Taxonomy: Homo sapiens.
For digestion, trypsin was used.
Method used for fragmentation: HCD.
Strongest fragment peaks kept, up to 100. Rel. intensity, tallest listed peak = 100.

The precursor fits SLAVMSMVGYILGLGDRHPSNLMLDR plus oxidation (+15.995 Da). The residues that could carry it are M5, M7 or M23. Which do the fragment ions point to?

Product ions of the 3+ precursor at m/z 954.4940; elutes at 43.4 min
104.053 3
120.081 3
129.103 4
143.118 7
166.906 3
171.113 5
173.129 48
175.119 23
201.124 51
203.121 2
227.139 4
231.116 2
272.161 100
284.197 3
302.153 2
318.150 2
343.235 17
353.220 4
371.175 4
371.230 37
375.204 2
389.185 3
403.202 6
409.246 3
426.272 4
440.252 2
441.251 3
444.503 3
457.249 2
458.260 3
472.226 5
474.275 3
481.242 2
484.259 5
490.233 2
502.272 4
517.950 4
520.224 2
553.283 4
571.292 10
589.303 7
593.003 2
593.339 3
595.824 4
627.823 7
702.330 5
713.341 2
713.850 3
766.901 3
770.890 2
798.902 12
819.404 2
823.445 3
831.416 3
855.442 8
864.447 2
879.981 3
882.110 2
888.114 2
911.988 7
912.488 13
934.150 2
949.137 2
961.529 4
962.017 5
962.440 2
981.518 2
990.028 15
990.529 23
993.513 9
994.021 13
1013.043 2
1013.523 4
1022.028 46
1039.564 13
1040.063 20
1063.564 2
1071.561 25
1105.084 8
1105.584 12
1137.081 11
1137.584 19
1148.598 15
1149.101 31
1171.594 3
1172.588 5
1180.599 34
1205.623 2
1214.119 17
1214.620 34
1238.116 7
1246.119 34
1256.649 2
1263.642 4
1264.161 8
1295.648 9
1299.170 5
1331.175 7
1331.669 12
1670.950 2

With the modification on M23 there is a fit to y14^2 at 798.902, y18^2 at 1022.028 and y19^2 at 1071.561; with it on M7 there is not. Fits M23, not M5: y18^2 at 1022.028, y19^2 at 1071.561 and y21^2 at 1180.599. The modification is assigned to M23: SLAVMSMVGYILGLGDRHPSNLM(+15.99)LDR.

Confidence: 99%
Ion assignments:
- imm(M), 104.053
- int(AV-CO), 143.118
- int(AV), 171.113
- a2, 173.129
- y1, 175.119
- b2, 201.124
- int(VM-CO), 203.121
- int(VM), 231.116
- b3, 272.161
- int(LAV), 284.197
- int(AVM), 302.153
- int(VMS), 318.150
- a4, 343.235
- b4-H2O, 353.220
- b4, 371.230
- int(AVMS), 389.185
- a5, 474.275
- y8^2, 481.242
- b5-H2O, 484.259
- b5, 502.272
- b6-H2O, 571.292
- b6, 589.303
- y10-CH4SO^2, 595.824
- y10^2, 627.823
- b7-H2O, 702.330
- y12^2, 713.850
- y14-CH4SO^2, 766.901
- y14^2, 798.902
- b8, 819.404
- y15-CH4SO^2, 823.445
- y15^2, 855.442
- y16-CH4SO^2, 879.981
- y16^2, 911.988
- y16^2 isotope, 912.488
- y18-CH4SO^2, 990.028
- y18-CH4SO^2 isotope, 990.529
- y17^2, 993.513
- y17^2 isotope, 994.021
- y18-NH3^2, 1013.523
- y18^2, 1022.028
- y19-CH4SO^2, 1039.564
- y19-CH4SO^2 isotope, 1040.063
- y19^2, 1071.561
- y20-CH4SO^2, 1105.084
- y20-CH4SO^2 isotope, 1105.584
- y20^2, 1137.081
- y20^2 isotope, 1137.584
- y21-CH4SO^2, 1148.598
- y21-CH4SO^2 isotope, 1149.101
- y21-H2O^2, 1171.594
- y21^2, 1180.599
- y22-CH4SO^2, 1214.119
- y22-CH4SO^2 isotope, 1214.620
- y22^2, 1246.119
- y23^2, 1295.648
- y24-CH4SO^2, 1299.170
- y24^2, 1331.175
- y24^2 isotope, 1331.669